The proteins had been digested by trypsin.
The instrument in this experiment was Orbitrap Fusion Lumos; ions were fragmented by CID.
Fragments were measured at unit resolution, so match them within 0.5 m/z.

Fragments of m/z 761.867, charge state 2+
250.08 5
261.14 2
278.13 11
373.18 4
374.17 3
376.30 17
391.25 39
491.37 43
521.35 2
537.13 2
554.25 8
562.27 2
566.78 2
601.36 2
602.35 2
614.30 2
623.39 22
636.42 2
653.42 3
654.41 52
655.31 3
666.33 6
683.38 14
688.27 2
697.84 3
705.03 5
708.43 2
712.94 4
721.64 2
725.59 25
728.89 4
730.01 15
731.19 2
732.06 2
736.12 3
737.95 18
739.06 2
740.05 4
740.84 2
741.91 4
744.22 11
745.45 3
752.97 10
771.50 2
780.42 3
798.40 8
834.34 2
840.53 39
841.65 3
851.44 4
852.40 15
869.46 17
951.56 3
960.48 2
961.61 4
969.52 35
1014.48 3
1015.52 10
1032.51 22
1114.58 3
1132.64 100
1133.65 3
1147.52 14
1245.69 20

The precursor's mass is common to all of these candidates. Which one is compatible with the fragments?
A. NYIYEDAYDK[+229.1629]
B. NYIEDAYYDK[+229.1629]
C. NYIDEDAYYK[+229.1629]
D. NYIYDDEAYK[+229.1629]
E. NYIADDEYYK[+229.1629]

A; NYIYEDAYDK[+229.1629]. b and y ions with a match: 19 for A, 13 for B, 9 for C, 12 for D and 9 for E.

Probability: 0.99
Interpreted peaks:
261.14 → b2-NH3
278.13 → b2
373.18 → b3-H2O
376.30 → y1
391.25 → b3
491.37 → y2
554.25 → b4
623.39 → y8^2+
636.42 → y3-H2O
654.41 → y3
655.31 → y3 iso1
666.33 → b5-NH3
683.38 → b5
705.03 → y9^2+
708.43 → y4-NH3
725.59 → y4
752.97 → precursor-H2O^2+
780.42 → b6-H2O
798.40 → b6
840.53 → y5
841.65 → y5 iso1
851.44 → b7-H2O
852.40 → b7-NH3
869.46 → b7
951.56 → y6-H2O
969.52 → y6
1014.48 → b8-H2O
1015.52 → b8-NH3
1032.51 → b8
1114.58 → y7-H2O
1132.64 → y7
1133.65 → y7 iso1
1147.52 → b9
1245.69 → y8